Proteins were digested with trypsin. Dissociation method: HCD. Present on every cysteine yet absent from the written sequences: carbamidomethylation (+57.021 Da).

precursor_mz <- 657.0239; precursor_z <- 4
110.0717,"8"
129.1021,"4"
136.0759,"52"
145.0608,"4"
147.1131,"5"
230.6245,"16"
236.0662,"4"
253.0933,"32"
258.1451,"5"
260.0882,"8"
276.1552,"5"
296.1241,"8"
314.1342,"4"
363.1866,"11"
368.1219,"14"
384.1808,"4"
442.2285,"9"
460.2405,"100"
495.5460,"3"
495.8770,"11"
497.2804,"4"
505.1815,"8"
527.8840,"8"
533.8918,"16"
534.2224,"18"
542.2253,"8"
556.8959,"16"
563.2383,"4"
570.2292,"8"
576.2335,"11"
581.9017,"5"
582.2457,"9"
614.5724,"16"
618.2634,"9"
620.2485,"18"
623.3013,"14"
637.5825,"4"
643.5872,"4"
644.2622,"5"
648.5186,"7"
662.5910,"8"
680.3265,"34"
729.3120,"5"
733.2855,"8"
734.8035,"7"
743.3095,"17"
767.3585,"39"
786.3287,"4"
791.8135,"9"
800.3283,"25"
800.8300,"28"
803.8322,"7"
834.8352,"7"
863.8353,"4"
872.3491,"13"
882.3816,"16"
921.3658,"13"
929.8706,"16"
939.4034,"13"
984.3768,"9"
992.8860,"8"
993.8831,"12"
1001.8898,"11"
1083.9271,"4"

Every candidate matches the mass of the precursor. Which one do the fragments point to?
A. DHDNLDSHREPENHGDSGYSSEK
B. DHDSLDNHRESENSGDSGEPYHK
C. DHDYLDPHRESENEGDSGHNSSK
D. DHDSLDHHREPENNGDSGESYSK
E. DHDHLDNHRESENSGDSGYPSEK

The answer is E.

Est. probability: 99%
Peak identities:
- 110.0717: Imm-H
- 129.1021: y1-H2O
- 136.0759: Imm-Y
- 145.0608: internal SG
- 147.1131: y1
- 230.6245: y4++
- 253.0933: b2
- 258.1451: y2-H2O
- 260.0882: internal SGD
- 276.1552: y2
- 296.1241: internal PSE-H2O
- 314.1342: internal PSE
- 363.1866: y3
- 368.1219: b3
- 384.1808: y7++
- 442.2285: y4-H2O
- 460.2405: y4
- 495.8770: b12+++
- 505.1815: b4
- 533.8918: b13+++
- 534.2224: b13+++ isotope
- 581.9017: b15+++
- 618.2634: b5
- 620.2485: b16+++
- 623.3013: y5
- 680.3265: y6
- 733.2855: b6
- 734.8035: b12-NH3++
- 743.3095: b12++
- 767.3585: y7
- 791.8135: b13-NH3++
- 800.3283: b13++
- 800.8300: b13++ isotope
- 834.8352: b14-H2O++
- 863.8353: b15-NH3++
- 872.3491: b15++
- 882.3816: y8
- 921.3658: b16-NH3++
- 929.8706: b16++
- 939.4034: y9
- 984.3768: b8
- 992.8860: b18-H2O++
- 1001.8898: b18++